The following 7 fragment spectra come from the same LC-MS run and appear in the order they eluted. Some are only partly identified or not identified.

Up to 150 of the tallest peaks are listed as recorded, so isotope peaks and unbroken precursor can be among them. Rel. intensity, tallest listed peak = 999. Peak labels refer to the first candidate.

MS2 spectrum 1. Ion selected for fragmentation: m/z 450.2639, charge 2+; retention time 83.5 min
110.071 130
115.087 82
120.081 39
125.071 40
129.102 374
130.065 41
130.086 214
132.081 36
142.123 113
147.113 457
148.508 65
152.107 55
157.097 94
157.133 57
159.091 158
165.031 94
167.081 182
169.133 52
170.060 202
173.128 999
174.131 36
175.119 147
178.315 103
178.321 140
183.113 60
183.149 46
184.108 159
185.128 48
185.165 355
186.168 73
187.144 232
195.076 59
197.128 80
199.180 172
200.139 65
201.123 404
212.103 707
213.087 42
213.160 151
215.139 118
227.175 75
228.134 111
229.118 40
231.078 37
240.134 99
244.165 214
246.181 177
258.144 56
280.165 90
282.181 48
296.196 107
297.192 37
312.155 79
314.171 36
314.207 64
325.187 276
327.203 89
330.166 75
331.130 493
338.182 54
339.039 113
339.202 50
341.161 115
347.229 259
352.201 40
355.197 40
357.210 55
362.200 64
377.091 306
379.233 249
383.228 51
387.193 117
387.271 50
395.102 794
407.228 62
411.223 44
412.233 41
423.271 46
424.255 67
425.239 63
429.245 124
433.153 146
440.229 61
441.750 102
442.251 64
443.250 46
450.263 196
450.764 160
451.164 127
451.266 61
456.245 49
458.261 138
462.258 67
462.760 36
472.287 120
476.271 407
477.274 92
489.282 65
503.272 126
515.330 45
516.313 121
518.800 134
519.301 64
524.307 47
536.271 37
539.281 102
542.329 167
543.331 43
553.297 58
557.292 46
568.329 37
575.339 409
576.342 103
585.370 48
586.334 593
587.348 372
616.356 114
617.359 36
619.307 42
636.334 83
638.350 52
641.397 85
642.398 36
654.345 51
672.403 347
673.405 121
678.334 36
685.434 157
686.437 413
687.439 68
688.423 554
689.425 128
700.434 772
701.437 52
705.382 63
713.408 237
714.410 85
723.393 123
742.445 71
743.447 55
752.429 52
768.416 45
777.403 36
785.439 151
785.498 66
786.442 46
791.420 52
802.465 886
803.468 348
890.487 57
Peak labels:
y7+ 802.465
b2+ 212.103
y6+ 688.423
y1+ 147.113
y5+ 575.339
y4+ 476.271
y1-H2O+ 129.102
y7+ isotope 803.468
b3+ 325.187
y3+ 347.229
y1-NH3+ 130.086
prec++ 450.263
y2+ 246.181
prec++ isotope 450.764
a2+ 184.108
y7-NH3+ 785.439
y4-H2O+ 458.261
y6+ isotope 689.425
y5+ isotope 576.342
prec-NH3++ 441.750
y4+ isotope 477.274
NLV internal 327.203
b6-H2O+ 636.334
VET-H2O internal 312.155
VET internal 330.166
b4+ 424.255
prec-NH3++ isotope 442.251
b4-NH3+ 407.228
prec++ 2nd isotope 451.266
b2-NH3+ 195.076
b5+ 553.297
b6+ 654.345
NLVE internal 456.245
LVET internal 443.250
y7-NH3+ isotope 786.442
b5-NH3+ 536.271
a3+ 297.192
Possible identities: {"PNLVETVK": "very high, 99%"}

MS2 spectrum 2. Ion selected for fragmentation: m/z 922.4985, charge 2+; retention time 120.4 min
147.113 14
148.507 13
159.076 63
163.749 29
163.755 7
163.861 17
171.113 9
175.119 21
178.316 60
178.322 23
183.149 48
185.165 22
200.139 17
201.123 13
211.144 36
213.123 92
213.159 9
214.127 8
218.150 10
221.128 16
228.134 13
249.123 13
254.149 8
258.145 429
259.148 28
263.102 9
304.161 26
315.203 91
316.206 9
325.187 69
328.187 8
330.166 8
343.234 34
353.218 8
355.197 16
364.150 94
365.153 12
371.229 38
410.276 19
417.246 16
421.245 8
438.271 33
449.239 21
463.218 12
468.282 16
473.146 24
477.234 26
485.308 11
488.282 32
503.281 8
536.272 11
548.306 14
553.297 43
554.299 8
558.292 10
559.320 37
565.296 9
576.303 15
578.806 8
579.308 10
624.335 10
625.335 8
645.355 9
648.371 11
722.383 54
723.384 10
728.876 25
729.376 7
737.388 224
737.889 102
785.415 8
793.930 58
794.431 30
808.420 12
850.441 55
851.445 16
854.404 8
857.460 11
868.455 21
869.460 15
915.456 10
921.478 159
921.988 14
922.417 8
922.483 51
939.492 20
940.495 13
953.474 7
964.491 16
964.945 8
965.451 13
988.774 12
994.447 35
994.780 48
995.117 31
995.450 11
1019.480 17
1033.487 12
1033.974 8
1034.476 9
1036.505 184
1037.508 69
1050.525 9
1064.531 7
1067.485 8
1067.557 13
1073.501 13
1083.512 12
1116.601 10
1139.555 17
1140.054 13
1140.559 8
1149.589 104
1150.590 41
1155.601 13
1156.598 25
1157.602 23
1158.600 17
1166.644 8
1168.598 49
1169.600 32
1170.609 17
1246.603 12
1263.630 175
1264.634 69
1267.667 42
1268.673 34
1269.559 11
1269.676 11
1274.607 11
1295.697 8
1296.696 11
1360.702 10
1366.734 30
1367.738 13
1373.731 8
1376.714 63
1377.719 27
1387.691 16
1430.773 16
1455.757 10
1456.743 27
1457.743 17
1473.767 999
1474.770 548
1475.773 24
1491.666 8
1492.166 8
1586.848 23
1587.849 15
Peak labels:
b3+ 364.150
y3+ 315.203
prec++ isotope 922.483
y11+ 1168.598
y12+ 1267.667
y12+ isotope 1268.673
y11+ isotope 1169.600
y13+ 1366.734
b4+ 477.234
y8+ 868.455
a4+ 449.239
y9+ 939.492
y4-H2O+ 410.276
y2-H2O+ 200.139
y11+ 2nd isotope 1170.609
a2+ 221.128
y5-NH3+ 468.282
y8+ isotope 869.460
b5+ 576.303
a5+ 548.306
prec++ 921.988
y1+ 147.113
b2+ 249.123
y2-NH3+ 201.123
y13+ isotope 1367.738
y9+ isotope 940.495
y10+ 1067.557
b3+ isotope 365.153
y6+ 648.371
y5+ 485.308
y12+ 2nd isotope 1269.676
b5-H2O+ 558.292
y2+ 218.150
y3+ isotope 316.206
y10-NH3+ 1050.525
Possible identities: {"TFDIVVTQAGYYGIPAK picked at isotope +1": "high, 90%"}

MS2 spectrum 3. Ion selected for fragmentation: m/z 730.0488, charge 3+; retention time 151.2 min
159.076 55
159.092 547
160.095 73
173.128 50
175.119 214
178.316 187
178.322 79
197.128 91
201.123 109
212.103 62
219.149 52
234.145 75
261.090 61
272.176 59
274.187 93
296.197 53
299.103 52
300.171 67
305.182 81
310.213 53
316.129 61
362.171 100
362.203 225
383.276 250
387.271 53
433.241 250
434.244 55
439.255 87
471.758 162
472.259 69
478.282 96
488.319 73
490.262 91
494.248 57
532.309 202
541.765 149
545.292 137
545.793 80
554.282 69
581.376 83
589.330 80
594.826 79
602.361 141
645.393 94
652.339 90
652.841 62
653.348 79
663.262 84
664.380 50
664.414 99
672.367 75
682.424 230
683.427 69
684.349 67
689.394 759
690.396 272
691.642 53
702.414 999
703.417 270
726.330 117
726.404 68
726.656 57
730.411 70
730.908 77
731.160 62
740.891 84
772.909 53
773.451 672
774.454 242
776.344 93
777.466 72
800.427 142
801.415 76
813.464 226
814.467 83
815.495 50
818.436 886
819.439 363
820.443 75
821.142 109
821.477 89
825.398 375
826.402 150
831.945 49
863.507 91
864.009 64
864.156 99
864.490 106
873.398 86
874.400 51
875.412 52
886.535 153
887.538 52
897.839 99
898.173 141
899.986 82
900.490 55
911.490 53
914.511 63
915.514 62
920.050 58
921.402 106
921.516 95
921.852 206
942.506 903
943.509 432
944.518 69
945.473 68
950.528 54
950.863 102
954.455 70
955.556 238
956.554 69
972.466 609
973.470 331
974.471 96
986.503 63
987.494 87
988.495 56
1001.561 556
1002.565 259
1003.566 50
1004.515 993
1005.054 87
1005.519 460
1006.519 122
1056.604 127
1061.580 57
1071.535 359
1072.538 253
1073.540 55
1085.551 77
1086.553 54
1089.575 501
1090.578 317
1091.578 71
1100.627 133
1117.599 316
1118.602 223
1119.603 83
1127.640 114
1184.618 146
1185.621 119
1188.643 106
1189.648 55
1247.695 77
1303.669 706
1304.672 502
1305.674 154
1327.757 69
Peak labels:
y8+ 1004.515
y7+ 818.436
y6+ 689.394
b9+ 972.466
immonium W 159.092
y8+ isotope 1005.519
b8+ 825.398
y7+ isotope 819.439
b10+ 1071.535
b9+ isotope 973.470
y9+ 1117.599
y6+ isotope 690.396
b10+ isotope 1072.538
y9+ isotope 1118.602
y1+ 175.119
b8+ isotope 826.402
b11+ 1184.618
y7-H2O+ 800.427
y5+ 602.361
y8+ 2nd isotope 1006.519
b11+ isotope 1185.621
DFV internal 362.171
b9+ 2nd isotope 974.471
y2+ 274.187
b2+ 197.128
PVIE internal 439.255
y8-NH3+ 987.494
y9+ 2nd isotope 1119.603
y7-NH3+ 801.415
y6-NH3+ 672.367
y7+ 2nd isotope 820.443
immonium W isotope 160.095
y4+ 488.319
b9-H2O+ 954.455
PVIED internal 554.282
y8-H2O+ 986.503
y8-NH3++ 494.248
y8-NH3+ isotope 988.495
b10+ 2nd isotope 1073.540
y3+ 387.271
b3+ 296.197
PVI internal 310.213
Possible identities: {"VPVIEDGDFVLWESNTIVR": "moderate, 70%", "VPVIEDDGFVLWESNTIVR": "very low, 25%"}

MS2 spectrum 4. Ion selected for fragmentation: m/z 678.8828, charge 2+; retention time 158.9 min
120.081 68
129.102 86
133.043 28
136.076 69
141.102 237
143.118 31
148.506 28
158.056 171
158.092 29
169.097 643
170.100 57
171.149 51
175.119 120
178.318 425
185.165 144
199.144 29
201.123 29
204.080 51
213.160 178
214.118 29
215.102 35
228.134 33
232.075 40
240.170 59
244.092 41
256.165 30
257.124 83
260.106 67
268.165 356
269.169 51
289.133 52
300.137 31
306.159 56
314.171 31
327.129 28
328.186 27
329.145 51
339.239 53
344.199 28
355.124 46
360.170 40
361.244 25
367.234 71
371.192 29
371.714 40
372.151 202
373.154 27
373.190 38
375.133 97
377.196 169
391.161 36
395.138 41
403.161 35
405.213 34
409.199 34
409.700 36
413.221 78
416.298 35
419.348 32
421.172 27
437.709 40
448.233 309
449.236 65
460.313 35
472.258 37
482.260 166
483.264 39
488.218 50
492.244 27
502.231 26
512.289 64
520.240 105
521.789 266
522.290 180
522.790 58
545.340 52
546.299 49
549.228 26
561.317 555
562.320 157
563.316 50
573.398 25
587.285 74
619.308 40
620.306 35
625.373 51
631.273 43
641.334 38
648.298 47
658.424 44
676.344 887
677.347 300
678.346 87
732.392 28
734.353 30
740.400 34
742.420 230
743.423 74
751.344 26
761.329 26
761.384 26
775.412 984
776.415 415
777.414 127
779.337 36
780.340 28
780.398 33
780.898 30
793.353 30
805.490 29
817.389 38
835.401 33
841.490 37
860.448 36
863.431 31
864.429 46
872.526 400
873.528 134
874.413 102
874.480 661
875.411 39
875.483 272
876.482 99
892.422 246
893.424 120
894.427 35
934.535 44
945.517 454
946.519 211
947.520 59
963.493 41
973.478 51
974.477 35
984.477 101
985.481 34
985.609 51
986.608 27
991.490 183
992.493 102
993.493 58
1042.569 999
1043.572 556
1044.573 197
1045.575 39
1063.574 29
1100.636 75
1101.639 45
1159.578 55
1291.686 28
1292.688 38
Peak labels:
y8+ 872.526
b3+ 372.151
b1+ 158.056
y8+ isotope 873.528
y1-H2O+ 129.102
b2+ 257.124
y10+ 1100.636
y9+ 985.609
b3-NH3+ 355.124
y10+ isotope 1101.639
y4+ 460.313
b3+ isotope 373.154
y9+ isotope 986.608
y3+ 361.244
y5+ 573.398
Possible identities: {"(carb)-NVDIPAMLVLTK": "very low, 30%", "something else": "moderate, 70%"}

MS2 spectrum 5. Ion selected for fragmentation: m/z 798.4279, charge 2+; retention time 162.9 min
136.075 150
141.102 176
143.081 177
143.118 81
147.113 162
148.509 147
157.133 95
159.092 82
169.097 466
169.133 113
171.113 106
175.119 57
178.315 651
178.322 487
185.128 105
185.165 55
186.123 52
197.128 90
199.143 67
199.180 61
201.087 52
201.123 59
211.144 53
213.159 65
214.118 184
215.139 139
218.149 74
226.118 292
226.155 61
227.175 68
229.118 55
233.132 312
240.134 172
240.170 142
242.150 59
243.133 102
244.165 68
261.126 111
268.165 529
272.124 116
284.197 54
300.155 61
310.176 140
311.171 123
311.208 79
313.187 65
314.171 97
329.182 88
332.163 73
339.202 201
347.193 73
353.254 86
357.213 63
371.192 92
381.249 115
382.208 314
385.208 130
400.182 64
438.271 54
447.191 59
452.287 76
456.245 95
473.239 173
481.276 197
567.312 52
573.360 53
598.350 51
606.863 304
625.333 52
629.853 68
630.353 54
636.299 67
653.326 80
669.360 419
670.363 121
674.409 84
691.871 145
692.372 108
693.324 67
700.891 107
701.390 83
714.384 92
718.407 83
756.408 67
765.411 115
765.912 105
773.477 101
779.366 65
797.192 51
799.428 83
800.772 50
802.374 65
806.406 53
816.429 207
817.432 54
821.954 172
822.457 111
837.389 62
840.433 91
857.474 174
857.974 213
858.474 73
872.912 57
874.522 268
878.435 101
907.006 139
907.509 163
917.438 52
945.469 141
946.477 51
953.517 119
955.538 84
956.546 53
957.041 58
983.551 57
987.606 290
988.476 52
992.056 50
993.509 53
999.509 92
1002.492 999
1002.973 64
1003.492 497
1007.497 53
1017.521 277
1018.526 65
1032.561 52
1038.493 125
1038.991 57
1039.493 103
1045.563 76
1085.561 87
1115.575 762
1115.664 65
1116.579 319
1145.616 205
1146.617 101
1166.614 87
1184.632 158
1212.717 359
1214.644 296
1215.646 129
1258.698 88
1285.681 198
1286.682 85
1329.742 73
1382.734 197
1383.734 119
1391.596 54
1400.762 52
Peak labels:
y8+ 1002.492
y9+ 1115.575
PAV internal 268.165
y8+ isotope 1003.492
y5+ 669.360
y9+ isotope 1116.579
b4+ 382.208
y10+ 1214.644
y6+ 816.429
APAV internal 339.202
y11+ 1285.681
b5+ 481.276
y12+ 1382.734
b2+ 214.118
b1+ 143.081
y3+ 473.239
APA internal 240.134
y1+ 147.113
immonium Y 136.075
y12++ 691.871
y7+ 945.469
y2+ 310.176
y10+ isotope 1215.646
b3+ 311.171
y5+ isotope 670.363
y12+ isotope 1383.734
PAVL internal 381.249
y12++ isotope 692.372
y11+ isotope 1286.682
LGE internal 300.155
AVL internal 284.197
PAVLG internal 438.271
y6+ isotope 817.432
PAVLGE internal 567.312
a2+ 186.123
y7+ isotope 946.477
Possible identities: {"(carb)-VAPAVLGEFPVYYK": "high, 90%"}

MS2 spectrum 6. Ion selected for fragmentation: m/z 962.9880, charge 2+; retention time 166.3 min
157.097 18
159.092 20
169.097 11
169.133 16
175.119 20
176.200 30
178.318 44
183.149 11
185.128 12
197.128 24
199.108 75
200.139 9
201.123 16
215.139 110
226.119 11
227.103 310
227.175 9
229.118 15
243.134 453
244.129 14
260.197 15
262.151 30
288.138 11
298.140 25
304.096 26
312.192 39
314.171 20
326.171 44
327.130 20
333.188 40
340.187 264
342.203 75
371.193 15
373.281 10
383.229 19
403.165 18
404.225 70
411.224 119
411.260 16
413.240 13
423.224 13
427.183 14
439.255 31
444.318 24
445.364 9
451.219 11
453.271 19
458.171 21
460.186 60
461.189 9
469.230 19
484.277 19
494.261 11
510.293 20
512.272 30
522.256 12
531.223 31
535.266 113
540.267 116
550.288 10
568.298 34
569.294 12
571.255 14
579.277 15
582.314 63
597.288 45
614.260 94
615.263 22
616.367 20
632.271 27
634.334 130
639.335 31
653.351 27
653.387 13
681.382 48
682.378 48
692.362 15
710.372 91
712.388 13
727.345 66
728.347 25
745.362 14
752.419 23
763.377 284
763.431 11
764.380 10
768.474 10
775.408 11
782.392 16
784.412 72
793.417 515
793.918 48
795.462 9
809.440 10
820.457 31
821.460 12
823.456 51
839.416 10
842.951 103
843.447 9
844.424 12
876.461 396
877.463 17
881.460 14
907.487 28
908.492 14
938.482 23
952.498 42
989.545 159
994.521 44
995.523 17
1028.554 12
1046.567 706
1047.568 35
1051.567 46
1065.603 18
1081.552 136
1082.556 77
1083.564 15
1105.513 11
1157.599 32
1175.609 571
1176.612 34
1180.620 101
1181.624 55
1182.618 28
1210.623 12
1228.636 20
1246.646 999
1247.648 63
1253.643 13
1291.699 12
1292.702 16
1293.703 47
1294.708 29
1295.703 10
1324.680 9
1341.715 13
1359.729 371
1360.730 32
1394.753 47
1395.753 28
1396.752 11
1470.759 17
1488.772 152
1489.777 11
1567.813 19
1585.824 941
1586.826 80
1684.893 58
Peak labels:
y11+ 1081.552
y12+ 1180.620
b6-H2O+ 614.260
y11+ isotope 1082.556
b7-H2O+ 727.345
b4+ 460.186
y12+ isotope 1181.624
y14+ 1394.753
y13+ 1293.703
y10+ 994.521
b5+ 531.223
y8+ 820.457
y13+ isotope 1294.708
y14+ isotope 1395.753
y9+ 907.487
y12+ 2nd isotope 1182.618
b6+ 632.271
b7-H2O+ isotope 728.347
y4+ 444.318
b6-H2O+ isotope 615.263
y6+ 616.367
b1+ 157.097
b3+ 403.165
y10+ isotope 995.523
y11+ 2nd isotope 1083.564
y2+ 260.197
b7+ 745.362
y9+ isotope 908.492
y8+ isotope 821.460
b8+ 844.424
b11+ 1105.513
b2+ 288.138
y7+ 763.431
y14+ 2nd isotope 1396.752
y13+ 2nd isotope 1295.703
y3+ 373.281
b4+ isotope 461.189
Possible identities: {"(carb)-LMDGATLVSSSGFGDALIK": "low, 40%", "something else": "low, 60%"}

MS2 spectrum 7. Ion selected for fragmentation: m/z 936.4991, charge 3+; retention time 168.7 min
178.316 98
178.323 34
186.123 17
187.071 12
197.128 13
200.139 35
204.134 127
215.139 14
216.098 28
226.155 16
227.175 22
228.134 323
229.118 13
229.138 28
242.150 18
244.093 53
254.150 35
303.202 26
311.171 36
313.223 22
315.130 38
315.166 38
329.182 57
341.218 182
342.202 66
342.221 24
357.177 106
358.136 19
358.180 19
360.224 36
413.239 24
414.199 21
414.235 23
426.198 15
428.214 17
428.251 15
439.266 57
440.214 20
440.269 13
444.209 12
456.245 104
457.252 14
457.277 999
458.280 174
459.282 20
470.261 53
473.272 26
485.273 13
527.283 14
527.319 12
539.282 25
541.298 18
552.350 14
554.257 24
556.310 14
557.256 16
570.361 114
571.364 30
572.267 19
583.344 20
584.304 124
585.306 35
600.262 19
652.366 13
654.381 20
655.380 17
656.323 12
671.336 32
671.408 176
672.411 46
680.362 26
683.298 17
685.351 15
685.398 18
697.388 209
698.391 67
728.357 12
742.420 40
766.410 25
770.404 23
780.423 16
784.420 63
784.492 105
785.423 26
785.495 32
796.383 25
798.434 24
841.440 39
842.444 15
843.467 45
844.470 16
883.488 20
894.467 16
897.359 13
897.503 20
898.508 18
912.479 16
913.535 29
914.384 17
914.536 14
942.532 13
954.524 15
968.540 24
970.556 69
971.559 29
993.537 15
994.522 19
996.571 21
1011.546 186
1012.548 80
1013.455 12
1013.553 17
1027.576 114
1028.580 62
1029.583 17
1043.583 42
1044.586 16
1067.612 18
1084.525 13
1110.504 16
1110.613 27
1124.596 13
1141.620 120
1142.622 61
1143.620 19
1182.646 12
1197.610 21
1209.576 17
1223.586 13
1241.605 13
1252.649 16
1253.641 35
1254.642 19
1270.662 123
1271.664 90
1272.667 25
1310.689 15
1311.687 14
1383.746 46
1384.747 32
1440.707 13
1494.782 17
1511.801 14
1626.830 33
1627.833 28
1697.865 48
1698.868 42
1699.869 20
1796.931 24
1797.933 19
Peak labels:
y5+ 457.277
b2+ 228.134
b6+ 697.388
b9+ 1011.546
b3+ 341.218
y7+ 671.408
y5+ isotope 458.280
y2+ 204.134
b5+ 584.304
y13+ 1270.662
y12+ 1141.620
y11+ 1027.576
y6+ 570.361
LDQ internal 357.177
y8+ 784.492
b4+ 456.245
y13+ isotope 1271.664
b9+ isotope 1012.548
y10+ 970.556
b6+ isotope 698.391
LLD internal 342.202
b7+ 784.420
y11+ isotope 1028.580
y12+ isotope 1142.622
QLS internal 329.182
DQ internal 244.093
LLDQ internal 470.261
y17+ 1697.865
y7+ isotope 672.411
y14+ 1383.746
y17+ isotope 1698.868
ADQ internal 315.130
SQV internal 315.166
PGVG internal 311.171
y4+ 360.224
a2+ 200.139
b5+ isotope 585.306
PGV internal 254.150
y13-NH3+ 1253.641
y16+ 1626.830
y8+ isotope 785.495
y14+ isotope 1384.747
y6+ isotope 571.364
y10+ isotope 971.559
y9+ 913.535
b2+ isotope 229.138
SQ internal 216.098
y16+ isotope 1627.833
b10+ 1110.613
b6-NH3+ 680.362
b7+ isotope 785.423
y3+ 303.202
b7-H2O+ 766.410
y13+ 2nd isotope 1272.667
y18+ 1796.931
b3+ isotope 342.221
SQVV internal 414.235
a3+ 313.223
LL internal 227.175
VADQ internal 414.199
y7-NH3+ 654.381
y5+ 2nd isotope 459.282
y17+ 2nd isotope 1699.869
ENGG internal 358.136
y18+ isotope 1797.933
y12+ 2nd isotope 1143.620
y13-NH3+ isotope 1254.642
LDQ internal isotope 358.180
b9-NH3+ 994.522
QL internal 242.150
y2-H2O+ 186.123
b9+ 2nd isotope 1013.553
y15-NH3+ 1494.782
y7-NH3+ isotope 655.380
ADQL internal 428.214
y11+ 2nd isotope 1029.583
b8-H2O+ 894.467
y13-H2O+ 1252.649
b8+ 912.479
a4+ 428.251
b9-H2O+ 993.537
b4+ isotope 457.252
a5+ 556.310
y9+ isotope 914.536
y15+ 1511.801
IT internal 215.139
LD internal 229.118
IT-H2O internal 197.128
y12-NH3+ 1124.596
DQLS internal 444.209
AD internal 187.071
Possible identities: {"(carb)-ALLDQLSQVVADQLENGGEITLPGVGK": "high, 85%", "something else": "very low, 15%"}

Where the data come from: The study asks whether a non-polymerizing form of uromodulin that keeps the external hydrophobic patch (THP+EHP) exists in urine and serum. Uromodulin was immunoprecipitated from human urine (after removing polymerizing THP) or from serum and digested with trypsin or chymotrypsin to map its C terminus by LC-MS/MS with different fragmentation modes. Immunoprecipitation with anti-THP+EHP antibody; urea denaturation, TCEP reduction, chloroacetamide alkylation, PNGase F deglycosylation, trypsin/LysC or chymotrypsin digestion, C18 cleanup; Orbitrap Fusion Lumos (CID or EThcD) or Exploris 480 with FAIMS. Conditions of this sample: organism: Homo sapiens; method: Orbitrap Fusion Lumos, trypsin digest, EThcD. The protease used was trypsin. Fragmentation used: HCD.